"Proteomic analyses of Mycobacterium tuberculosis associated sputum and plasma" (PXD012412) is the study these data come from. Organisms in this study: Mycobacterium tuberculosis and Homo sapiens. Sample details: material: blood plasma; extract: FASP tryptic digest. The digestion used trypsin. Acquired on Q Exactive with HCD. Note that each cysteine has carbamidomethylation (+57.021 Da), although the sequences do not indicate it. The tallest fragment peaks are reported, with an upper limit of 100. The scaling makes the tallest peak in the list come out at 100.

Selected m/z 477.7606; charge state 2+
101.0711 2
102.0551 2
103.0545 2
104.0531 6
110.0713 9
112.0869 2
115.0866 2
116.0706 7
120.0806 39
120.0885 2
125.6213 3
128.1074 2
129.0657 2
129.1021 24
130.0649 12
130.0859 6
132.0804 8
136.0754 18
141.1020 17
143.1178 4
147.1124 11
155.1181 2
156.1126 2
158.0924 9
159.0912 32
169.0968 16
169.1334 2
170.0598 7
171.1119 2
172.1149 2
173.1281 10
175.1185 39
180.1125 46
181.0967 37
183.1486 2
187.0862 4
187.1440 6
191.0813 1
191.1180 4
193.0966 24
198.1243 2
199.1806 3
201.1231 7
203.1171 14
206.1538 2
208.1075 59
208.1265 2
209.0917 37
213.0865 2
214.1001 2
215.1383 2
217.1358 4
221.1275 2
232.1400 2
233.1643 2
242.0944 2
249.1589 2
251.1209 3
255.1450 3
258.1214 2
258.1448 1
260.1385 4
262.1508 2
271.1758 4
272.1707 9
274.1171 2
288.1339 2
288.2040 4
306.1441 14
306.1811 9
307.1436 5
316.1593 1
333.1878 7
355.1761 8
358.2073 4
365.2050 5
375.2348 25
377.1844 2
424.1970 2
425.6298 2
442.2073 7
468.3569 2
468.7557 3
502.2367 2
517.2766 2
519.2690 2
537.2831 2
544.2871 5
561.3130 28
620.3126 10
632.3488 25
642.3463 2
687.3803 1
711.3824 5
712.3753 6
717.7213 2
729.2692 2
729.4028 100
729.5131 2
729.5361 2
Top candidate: QPPAWSIR
Match probability: 0.99
Mods: none | Error: -1.7 ppm | Bond coverage: 6 of 7 | Protein match: Selenoprotein P (SELENOP, P49908) | Protein positions: 30-37 | Order not fixed by the main ion series: Q1-P2
Explained peaks:
- y1 +R, 175.1185
- y2 +I, 288.2040
- y3 +S, 375.2348
- y4 +W, 561.3130
- y5 +A, 632.3488
- y6 +P, 729.4028
- y6++, 365.2050
- y1-NH3, 158.0924
- y2-NH3, 271.1758
- y3-NH3, 358.2073
- y4-NH3, 544.2871
- y6-NH3, 712.3753
- b2-H2O, 208.1075
- b2-NH3, 209.0917
- b3-NH3, 306.1441
- b4-NH3, 377.1844
- a1, 101.0711
- a2, 198.1243
- prec-H2O++, 468.7557
- int(PA-CO), 141.1020
- int(PA), 169.0968
- int(SI-CO), 173.1281
- int(SI), 201.1231
- int(AW), 258.1214
- int(WS), 274.1171
- int(PAW), 355.1761
- int(PAWS), 442.2073
- imm R-NH3, 112.0869
- imm W, 159.0912